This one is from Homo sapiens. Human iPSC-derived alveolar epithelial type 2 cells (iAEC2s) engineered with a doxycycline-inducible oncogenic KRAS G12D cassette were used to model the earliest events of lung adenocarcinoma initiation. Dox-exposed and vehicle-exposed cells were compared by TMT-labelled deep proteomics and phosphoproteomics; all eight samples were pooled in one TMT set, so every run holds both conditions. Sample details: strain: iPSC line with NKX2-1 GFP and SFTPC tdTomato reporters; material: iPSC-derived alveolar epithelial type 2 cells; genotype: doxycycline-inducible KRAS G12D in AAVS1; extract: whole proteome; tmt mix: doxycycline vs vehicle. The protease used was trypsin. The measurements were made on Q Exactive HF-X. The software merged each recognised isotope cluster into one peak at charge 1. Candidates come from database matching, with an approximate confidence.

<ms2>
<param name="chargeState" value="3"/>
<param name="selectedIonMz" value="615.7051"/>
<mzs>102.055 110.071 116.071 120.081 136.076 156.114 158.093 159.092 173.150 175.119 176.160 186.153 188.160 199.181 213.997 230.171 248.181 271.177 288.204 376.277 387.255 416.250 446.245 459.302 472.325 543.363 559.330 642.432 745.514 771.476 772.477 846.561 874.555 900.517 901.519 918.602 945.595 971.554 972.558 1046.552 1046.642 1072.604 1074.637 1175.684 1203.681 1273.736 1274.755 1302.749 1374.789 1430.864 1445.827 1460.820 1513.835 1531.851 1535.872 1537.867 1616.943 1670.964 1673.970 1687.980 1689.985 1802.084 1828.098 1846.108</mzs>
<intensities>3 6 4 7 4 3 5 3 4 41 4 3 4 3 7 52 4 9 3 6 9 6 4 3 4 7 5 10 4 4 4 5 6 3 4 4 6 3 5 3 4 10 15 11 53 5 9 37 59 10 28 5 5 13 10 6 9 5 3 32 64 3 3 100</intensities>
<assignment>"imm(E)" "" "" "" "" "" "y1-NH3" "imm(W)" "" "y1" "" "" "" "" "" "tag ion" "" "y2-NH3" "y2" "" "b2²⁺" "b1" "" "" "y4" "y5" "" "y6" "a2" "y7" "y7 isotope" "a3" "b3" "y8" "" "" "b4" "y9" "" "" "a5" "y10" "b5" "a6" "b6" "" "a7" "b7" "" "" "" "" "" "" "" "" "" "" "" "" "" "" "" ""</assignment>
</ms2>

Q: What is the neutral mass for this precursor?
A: 1844.093 Da, i.e. (m/z − 1.00728) × 3.

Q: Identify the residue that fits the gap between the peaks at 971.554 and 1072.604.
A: The residue mass of threonine (T) is 101.048, which matches the gap of 101.050.

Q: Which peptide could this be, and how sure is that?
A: (tmt)-WK(tmt)TAEEVAALIR
Match probability: 99%

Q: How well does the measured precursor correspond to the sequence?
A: The m/z calculates to 615.7048, so the error is +0.5 ppm.

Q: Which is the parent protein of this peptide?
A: Pre-mRNA-processing-splicing factor 8 (PRPF8, Q6P2Q9), residues 1839 to 1850.

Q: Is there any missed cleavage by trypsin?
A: 1, C-terminal to K2.